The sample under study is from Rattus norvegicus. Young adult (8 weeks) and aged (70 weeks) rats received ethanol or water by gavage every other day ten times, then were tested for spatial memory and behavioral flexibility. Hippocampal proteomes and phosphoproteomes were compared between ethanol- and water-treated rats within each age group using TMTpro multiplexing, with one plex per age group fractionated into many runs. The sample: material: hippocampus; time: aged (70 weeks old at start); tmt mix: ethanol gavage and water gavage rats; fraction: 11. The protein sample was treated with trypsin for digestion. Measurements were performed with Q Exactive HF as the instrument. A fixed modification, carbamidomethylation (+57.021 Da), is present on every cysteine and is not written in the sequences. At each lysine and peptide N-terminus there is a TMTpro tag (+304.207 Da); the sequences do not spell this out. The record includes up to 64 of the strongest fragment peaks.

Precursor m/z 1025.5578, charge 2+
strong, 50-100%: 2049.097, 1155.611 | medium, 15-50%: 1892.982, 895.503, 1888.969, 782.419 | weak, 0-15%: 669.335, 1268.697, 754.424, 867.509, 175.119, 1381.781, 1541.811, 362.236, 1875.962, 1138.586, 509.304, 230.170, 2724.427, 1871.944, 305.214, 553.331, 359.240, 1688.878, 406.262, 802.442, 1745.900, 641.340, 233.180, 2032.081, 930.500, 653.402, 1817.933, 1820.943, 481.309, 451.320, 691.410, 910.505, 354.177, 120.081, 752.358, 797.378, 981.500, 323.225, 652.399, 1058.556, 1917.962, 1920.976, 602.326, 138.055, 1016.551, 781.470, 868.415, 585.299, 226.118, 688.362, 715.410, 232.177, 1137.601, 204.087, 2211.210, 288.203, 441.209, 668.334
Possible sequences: {"GFCLIPQQSINEAIR": 0.99}
Modified residues: only the fixed ones | Calculated monoisotopic mass: 2049.1002 Da | Matched intensity: 51% | Cleavages seen: 13 of 14 | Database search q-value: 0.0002 | Species: Rattus norvegicus | Neutral mass: 2049.101 Da | Order not fixed by the main ion series: N11-E12
Peak labels: 1155.611 -> y10, 895.503 -> b5, 782.419 -> b4, 669.335 -> b3, 1268.697 -> y11, 754.424 -> a4, 867.509 -> a5, 175.119 -> y1, 1381.781 -> y12, 1541.811 -> y13, 362.236 -> b1, 1138.586 -> y10-NH3, 509.304 -> b2, 305.214 -> tag ion, 359.240 -> y3, 1688.878 -> y14, 802.442 -> y7, 1745.900 -> b13-NH3, 641.340 -> a3, 930.500 -> y8, 481.309 -> a2, 354.177 -> int(PQQ), 120.081 -> imm(F), 1058.556 -> y9, 602.326 -> y5, 1016.551 -> precursor-H2O++, 585.299 -> y5-NH3, 226.118 -> int(PQ), 715.410 -> y6, 1137.601 -> y10-H2O, 288.203 -> y2, 441.209 -> int(PQQS), 668.334 -> int(PQQSIN)